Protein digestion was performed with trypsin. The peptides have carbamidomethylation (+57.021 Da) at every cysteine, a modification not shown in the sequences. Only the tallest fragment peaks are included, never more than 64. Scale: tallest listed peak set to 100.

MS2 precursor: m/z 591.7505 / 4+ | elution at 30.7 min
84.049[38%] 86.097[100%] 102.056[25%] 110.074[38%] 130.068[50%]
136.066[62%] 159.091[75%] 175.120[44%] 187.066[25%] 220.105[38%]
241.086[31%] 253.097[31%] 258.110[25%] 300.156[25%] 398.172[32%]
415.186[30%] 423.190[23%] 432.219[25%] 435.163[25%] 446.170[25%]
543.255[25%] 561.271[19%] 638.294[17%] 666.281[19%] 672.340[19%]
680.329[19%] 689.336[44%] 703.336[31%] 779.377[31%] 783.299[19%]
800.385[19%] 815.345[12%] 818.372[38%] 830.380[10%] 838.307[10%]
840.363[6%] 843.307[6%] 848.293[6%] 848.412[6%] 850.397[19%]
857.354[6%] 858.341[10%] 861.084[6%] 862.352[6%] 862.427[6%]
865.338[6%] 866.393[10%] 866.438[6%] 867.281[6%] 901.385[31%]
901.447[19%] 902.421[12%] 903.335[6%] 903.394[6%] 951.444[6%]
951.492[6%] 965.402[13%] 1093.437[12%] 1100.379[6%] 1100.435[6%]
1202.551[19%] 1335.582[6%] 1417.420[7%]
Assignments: y1 +R (175.120); y3 +QE (432.219); y4 +E (561.271); y5 +Q (689.336); y6 +E (818.372); y7 +M[+15.9949] (965.402); y14^2+ (857.354); b3 +IGE (300.156); b8 (779.377); b9 +A (850.397); b10 +T (951.444); b15^2+ (838.307); y3-17 (415.186); y4-18 (543.255); y6-18 (800.385); HD internal (253.097); EQ internal (258.110); ATM[+15.9949]D internal (435.163); immonium L/I (86.097); immonium E (102.056); immonium H (110.074); immonium W (159.091)
Peptide call: IGEVHDGAATM[+15.9949]DWM[+15.9949]EQEQER [near certain]
Mods: oxidation on M11 and oxidation on M14
Formula: C96H146N28O38S2
Theoretical neutral mass: 2362.9794 Da
Bonds covered: 11 of 19
Order taken from the database: I1-E3, V4-D6, G7-A8, M11-W13, Q18-E19